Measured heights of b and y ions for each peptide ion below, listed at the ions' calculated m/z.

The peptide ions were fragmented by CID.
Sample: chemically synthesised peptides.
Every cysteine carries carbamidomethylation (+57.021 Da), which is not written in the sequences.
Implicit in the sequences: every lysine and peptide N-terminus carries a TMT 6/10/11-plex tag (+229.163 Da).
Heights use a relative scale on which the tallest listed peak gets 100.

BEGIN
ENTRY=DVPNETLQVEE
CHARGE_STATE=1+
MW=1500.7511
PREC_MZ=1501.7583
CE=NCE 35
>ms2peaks
1126.594 / 100% (b8)
1225.663 / 67% (b9)
1354.705 / 61% (b10)
998.536 / 36% (b7)
784.404 / 27% (b5)
885.452 / 27% (b6)
1058.500 / 17% (y9)
444.266 / 11% (b2)
1157.568 / 11% (y10)
655.361 / 8% (b4)
541.318 / 2% (b3)
END

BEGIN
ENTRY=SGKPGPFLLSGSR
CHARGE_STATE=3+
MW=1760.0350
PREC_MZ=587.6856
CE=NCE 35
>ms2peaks
366.244 / 100% (b3²⁺)
621.884 / 100% (b8²⁺)
678.426 / 95% (b9²⁺)
793.969 / 90% (b12²⁺)
1030.568 / 81% (y10)
565.342 / 71% (b7²⁺)
443.282 / 57% (b5²⁺)
722.927 / 52% (y12²⁺)
721.942 / 43% (b10²⁺)
750.453 / 33% (b11²⁺)
731.482 / 29% (b3)
779.441 / 29% (y7)
519.289 / 24% (y5)
876.494 / 24% (y8)
632.373 / 19% (y6)
406.204 / 14% (y4)
694.417 / 14% (y11²⁺)
317.202 / 10% (b1)
515.788 / 10% (y10²⁺)
933.515 / 10% (y9)
175.119 / 5% (y1)
374.224 / 5% (b2)
438.751 / 5% (y8²⁺)
END

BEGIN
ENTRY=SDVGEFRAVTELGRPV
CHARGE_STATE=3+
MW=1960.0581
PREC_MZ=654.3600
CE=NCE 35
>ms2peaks
622.859 / 100% (y11²⁺)
765.425 / 54% (y14²⁺)
717.362 / 46% (b5)
432.229 / 26% (b2)
710.867 / 26% (b11²⁺)
541.346 / 13% (y5)
795.920 / 13% (b13²⁺)
715.891 / 9% (y13²⁺)
771.436 / 9% (y7)
510.769 / 8% (b7²⁺)
767.409 / 8% (b12²⁺)
941.541 / 8% (y9)
588.319 / 5% (b4)
531.298 / 4% (b3)
870.504 / 4% (y8)
595.822 / 3% (b9²⁺)
822.939 / 3% (y15²⁺)
864.430 / 3% (b6)
215.139 / 2% (y2)
317.202 / 2% (b1)
428.262 / 2% (y4)
546.288 / 2% (b8²⁺)
670.388 / 2% (y6)
646.346 / 1% (b10²⁺)
END

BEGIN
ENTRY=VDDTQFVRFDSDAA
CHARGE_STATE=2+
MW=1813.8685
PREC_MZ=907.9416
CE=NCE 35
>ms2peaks
827.899 / 100% (b12²⁺)
726.870 / 56% (b10²⁺)
559.292 / 29% (b3)
1256.591 / 16% (y11)
444.266 / 13% (b2)
863.418 / 11% (b13²⁺)
1034.536 / 5% (b7)
1371.618 / 5% (y12)
595.822 / 4% (b8²⁺)
770.386 / 4% (b11²⁺)
788.399 / 4% (b5)
935.467 / 4% (b6)
781.348 / 3% (y7)
329.239 / 2% (b1)
669.356 / 2% (b9²⁺)
1027.484 / 2% (y9)
1486.645 / 2% (y13)
660.340 / 1% (b4)
880.416 / 1% (y8)
END

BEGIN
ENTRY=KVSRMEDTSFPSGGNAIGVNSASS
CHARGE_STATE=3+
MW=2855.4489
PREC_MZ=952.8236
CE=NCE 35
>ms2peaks
1118.594 / 100% (b17²⁺)
820.448 / 73% (b10²⁺)
1196.638 / 56% (b19²⁺)
1062.051 / 47% (b16²⁺)
1147.104 / 26% (b18²⁺)
912.490 / 19% (b12²⁺)
1217.576 / 19% (y14)
746.913 / 18% (b9²⁺)
1026.533 / 18% (b15²⁺)
652.873 / 15% (b7²⁺)
1253.660 / 14% (b20²⁺)
703.397 / 5% (b8²⁺)
734.368 / 5% (y8)
805.405 / 5% (y9)
1332.694 / 5% (b22²⁺)
621.284 / 4% (y7)
868.974 / 4% (b11²⁺)
919.448 / 4% (y10)
969.511 / 4% (b14²⁺)
465.194 / 3% (y5)
595.360 / 3% (b6²⁺)
1304.740 / 3% (b7)
587.428 / 2% (b1)
929.630 / 2% (b4)
941.001 / 2% (b13²⁺)
1297.176 / 2% (b21²⁺)
1364.644 / 2% (y15)
1552.724 / 2% (y17)
1639.888 / 2% (b10)
976.469 / 1% (y11)
1033.491 / 1% (y12)
END

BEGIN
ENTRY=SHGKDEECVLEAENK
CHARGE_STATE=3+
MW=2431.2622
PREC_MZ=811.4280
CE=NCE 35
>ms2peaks
871.943 / 100% (b11²⁺)
492.287 / 79% (b5²⁺)
750.880 / 67% (b9²⁺)
690.398 / 58% (y4)
701.345 / 55% (b8²⁺)
932.525 / 38% (y6)
490.319 / 32% (y2)
619.361 / 31% (y3)
819.441 / 26% (y5)
907.461 / 25% (b12²⁺)
621.330 / 23% (b7²⁺)
971.983 / 21% (b13²⁺)
556.809 / 20% (b6²⁺)
1058.541 / 20% (y14²⁺)
1449.709 / 18% (y10)
990.011 / 16% (y13²⁺)
376.276 / 14% (y1)
1191.624 / 14% (y8)
1031.593 / 10% (y7)
1029.004 / 9% (b14²⁺)
983.567 / 7% (b5)
1320.667 / 7% (y9)
317.202 / 5% (b1)
454.261 / 5% (b2)
782.872 / 5% (y11²⁺)
434.774 / 4% (b4²⁺)
1112.610 / 3% (b6)
1241.653 / 3% (b7)
345.703 / 2% (y4²⁺)
511.283 / 2% (b3)
725.358 / 2% (y10²⁺)
961.501 / 2% (y12²⁺)
1500.752 / 2% (b9)
1564.736 / 2% (y11)
1613.836 / 2% (b10)
516.300 / 1% (y7²⁺)
868.541 / 1% (b4)
1742.878 / 1% (b11)
END

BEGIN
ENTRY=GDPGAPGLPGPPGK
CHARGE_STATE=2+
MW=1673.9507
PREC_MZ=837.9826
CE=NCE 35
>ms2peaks
781.404 / 100% (b7)
627.330 / 62% (b5)
402.219 / 56% (b2)
894.488 / 52% (b8)
1048.562 / 50% (b10)
1273.747 / 45% (y12)
556.293 / 7% (b4)
684.424 / 6% (y5)
530.350 / 5% (y3)
637.377 / 4% (y12²⁺)
287.192 / 3% (b1)
376.276 / 2% (y1)
433.297 / 2% (y2)
524.821 / 2% (y9²⁺)
951.582 / 2% (y8)
1119.672 / 2% (y10)
724.383 / 1% (b6)
991.541 / 1% (b9)
1176.694 / 1% (y11)
1299.689 / 1% (b13)
END

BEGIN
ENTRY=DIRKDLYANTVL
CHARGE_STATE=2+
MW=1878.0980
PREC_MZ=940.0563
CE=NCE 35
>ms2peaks
767.961 / 100% (y11²⁺)
874.509 / 36% (b11²⁺)
824.975 / 29% (b10²⁺)
774.451 / 22% (b9²⁺)
1086.667 / 22% (b5)
681.911 / 14% (b7²⁺)
717.429 / 12% (b8²⁺)
345.197 / 6% (b1)
1534.915 / 6% (y11)
711.419 / 5% (y10²⁺)
793.445 / 5% (y7)
600.379 / 4% (b6²⁺)
680.361 / 4% (y6)
908.472 / 4% (y8)
1199.751 / 3% (b6)
1362.815 / 3% (b7)
614.382 / 2% (b3)
1265.730 / 2% (y9)
1433.852 / 2% (b8)
971.640 / 1% (b4)
1421.831 / 1% (y10)
END

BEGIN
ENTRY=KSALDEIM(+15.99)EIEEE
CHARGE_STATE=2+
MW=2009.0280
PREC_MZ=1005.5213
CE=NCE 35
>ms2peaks
973.608 / 100% (b5)
931.995 / 24% (b12²⁺)
867.473 / 23% (b11²⁺)
746.410 / 15% (b9²⁺)
802.952 / 11% (b10²⁺)
858.581 / 9% (b4)
551.829 / 6% (b6²⁺)
1215.735 / 6% (b7)
674.460 / 5% (b2)
681.889 / 5% (b8²⁺)
608.371 / 4% (b7²⁺)
745.497 / 4% (b3)
587.428 / 3% (b1)
795.308 / 3% (y6)
1102.651 / 3% (b6)
648.272 / 2% (y5)
908.392 / 2% (y7)
1362.770 / 2% (b8)
1336.582 / 1% (y11)
1491.813 / 1% (b9)
END

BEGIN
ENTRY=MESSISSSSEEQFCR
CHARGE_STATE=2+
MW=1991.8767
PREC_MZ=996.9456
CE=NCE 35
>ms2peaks
1216.490 / 100% (y10)
951.465 / 71% (b7)
664.317 / 64% (b4)
1503.638 / 52% (y13)
490.253 / 51% (b2)
777.401 / 49% (b5)
1383.615 / 47% (b11)
610.277 / 46% (y4)
864.433 / 44% (b6)
739.319 / 42% (y5)
1254.572 / 42% (b10)
1129.458 / 39% (y9)
955.394 / 31% (y7)
1042.426 / 30% (y8)
1416.606 / 29% (y12)
577.285 / 28% (b3)
1329.574 / 28% (y11)
1632.681 / 26% (y14)
1511.673 / 21% (b12)
361.211 / 18% (b1)
1038.497 / 18% (b8)
868.362 / 17% (y6)
665.291 / 16% (y11²⁺)
1818.772 / 15% (b14)
1125.530 / 11% (b9)
482.218 / 9% (y3)
816.844 / 8% (y14²⁺)
1658.742 / 7% (b13)
521.717 / 3% (y8²⁺)
608.749 / 3% (y10²⁺)
335.150 / 2% (y2)
708.807 / 2% (y12²⁺)
752.323 / 1% (y13²⁺)
END